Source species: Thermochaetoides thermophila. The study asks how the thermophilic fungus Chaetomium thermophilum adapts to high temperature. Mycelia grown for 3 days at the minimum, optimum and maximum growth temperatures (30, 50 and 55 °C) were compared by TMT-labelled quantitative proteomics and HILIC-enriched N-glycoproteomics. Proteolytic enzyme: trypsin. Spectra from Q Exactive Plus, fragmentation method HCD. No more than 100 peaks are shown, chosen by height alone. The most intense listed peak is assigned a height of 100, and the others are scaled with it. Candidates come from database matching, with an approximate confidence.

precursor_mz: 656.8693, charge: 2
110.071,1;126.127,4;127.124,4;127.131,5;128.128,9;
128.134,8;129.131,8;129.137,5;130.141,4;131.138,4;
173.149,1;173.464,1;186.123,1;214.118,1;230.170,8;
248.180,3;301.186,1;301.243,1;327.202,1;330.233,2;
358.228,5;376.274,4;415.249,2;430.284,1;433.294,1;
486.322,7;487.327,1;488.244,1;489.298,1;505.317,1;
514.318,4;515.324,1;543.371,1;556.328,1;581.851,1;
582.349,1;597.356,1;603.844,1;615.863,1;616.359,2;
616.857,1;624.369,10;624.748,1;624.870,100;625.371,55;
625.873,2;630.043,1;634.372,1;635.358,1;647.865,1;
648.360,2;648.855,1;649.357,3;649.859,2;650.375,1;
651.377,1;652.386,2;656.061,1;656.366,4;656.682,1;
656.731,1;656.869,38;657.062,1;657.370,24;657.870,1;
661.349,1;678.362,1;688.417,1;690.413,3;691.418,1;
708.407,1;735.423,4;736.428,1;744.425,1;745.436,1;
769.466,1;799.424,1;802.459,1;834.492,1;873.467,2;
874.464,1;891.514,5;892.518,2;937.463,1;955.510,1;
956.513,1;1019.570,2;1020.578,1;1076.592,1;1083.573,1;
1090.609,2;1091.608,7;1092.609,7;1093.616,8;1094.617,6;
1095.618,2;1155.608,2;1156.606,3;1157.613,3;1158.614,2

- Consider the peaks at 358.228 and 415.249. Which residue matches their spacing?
  The difference is 57.021, which corresponds to glycine (G), residue mass 57.021.

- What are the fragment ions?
  376.274	y1
505.317	y2
652.386	y3
799.424	y4
955.510	y6
358.228	b1
415.249	b2
514.318	b3
661.349	b4
937.463	b6
634.372	y3-H2O
635.358	y3-NH3
735.423	y4-CH4SO
834.492	y5-CH4SO
891.514	y6-CH4SO
597.356	b4-CH4SO
744.425	b5-CH4SO
873.467	b6-CH4SO
330.233	a1
486.322	a3
624.870	parent-CH4SO^2+
647.865	parent-H2O^2+
648.360	parent-NH3^2+
656.869	parent^2+
230.170	intact tag
126.127	reporter
127.124	reporter
127.131	reporter
128.128	reporter
128.134	reporter
129.131	reporter
129.137	reporter
130.141	reporter
131.138	reporter
487.327	a3 isotope
515.324	b3 isotope
625.371	parent-CH4SO^2+ isotope
625.873	parent-CH4SO^2+ 2nd isotope
657.370	parent^2+ isotope
657.870	parent^2+ 2nd isotope
736.428	y4-CH4SO isotope
874.464	b6-CH4SO isotope
892.518	y6-CH4SO isotope
956.513	y6 isotope

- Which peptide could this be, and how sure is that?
  [TMT6plex]-QGVM[Oxidation]FEK[TMT6plex] - very strong, 99%